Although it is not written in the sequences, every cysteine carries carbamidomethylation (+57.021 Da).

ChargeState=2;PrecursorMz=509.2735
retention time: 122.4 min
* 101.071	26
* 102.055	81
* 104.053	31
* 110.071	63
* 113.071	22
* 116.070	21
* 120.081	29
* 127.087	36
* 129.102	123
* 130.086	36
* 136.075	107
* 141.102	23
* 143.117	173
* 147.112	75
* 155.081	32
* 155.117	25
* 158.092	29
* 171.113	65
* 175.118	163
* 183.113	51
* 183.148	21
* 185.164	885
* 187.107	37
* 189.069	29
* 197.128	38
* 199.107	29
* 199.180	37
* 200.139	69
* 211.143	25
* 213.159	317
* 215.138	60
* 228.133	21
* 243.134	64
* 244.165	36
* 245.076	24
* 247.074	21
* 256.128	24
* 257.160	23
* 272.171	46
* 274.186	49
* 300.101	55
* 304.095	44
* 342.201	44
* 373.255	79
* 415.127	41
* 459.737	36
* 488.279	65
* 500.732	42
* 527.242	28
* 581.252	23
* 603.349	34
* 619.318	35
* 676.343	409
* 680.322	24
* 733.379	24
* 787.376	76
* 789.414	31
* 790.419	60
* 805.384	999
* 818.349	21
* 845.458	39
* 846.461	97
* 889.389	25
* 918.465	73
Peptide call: VIEGMDVVR, probability 0.70; alternatively VLEGMDVVR, probability 0.30
Measured neutral mass: 1016.532 Da
Interpreted peaks under the best match: 175.12 y1+ | 274.19 y2+ | 373.26 y3+ | 488.28 y4+ | 619.32 y5+ | 676.34 y6+ | 805.38 y7+ | 918.47 y8+ | 459.74 y8++ | 213.16 b2+ | 342.20 b3+ | 158.09 y1-NH3+ | 257.16 y2-NH3+ | 787.38 y7-H2O+ | 185.16 a2+ | 189.07 int. GM | 215.14 int. IE-CO | 243.13 int. IE | 247.07 int. MD | 304.10 int. GMD | 102.06 immonium E | 104.05 immonium M

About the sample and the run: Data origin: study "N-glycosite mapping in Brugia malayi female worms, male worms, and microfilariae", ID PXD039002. The sample was obtained from Brugia malayi. Enzyme: trypsin. Tandem mass spectra were obtained on Q Exactive.